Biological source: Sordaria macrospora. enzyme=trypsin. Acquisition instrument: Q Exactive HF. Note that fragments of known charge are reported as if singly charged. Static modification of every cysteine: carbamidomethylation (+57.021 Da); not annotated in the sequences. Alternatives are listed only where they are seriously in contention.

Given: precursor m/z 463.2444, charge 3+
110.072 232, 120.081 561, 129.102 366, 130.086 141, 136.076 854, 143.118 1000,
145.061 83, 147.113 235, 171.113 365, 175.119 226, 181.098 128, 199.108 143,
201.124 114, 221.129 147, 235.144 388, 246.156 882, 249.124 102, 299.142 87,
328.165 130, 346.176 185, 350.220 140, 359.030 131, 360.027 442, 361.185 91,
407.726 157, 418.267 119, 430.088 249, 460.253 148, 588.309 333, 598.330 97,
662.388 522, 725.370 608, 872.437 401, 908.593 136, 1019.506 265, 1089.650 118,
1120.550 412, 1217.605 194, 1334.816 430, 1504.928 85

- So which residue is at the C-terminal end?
  R, that is, arginine.

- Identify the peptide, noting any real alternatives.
  GIPTFFHQVDAR
Estimated confidence: 99%

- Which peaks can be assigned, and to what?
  [(175.119, "y1"), (246.156, "y2"), (361.185, "y3"), (181.098, "y3++"), (460.253, "y4"), (588.309, "y5"), (725.370, "y6"), (872.437, "y7"), (1019.506, "y8"), (1120.550, "y9"), (1217.605, "y10"), (171.113, "b2"), (143.118, "a2"), (199.108, "int. PT"), (221.129, "int. TF-CO"), (249.124, "int. TF"), (328.165, "int. PTF-H2O"), (346.176, "int. PTF"), (110.072, "immonium H"), (120.081, "immonium F")]

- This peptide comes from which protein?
  Uncharacterized protein (SMACR_06920, A0A8S8ZU86), residues 379 to 390.

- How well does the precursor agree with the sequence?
  Computed m/z 463.2421, giving +5.0 ppm error.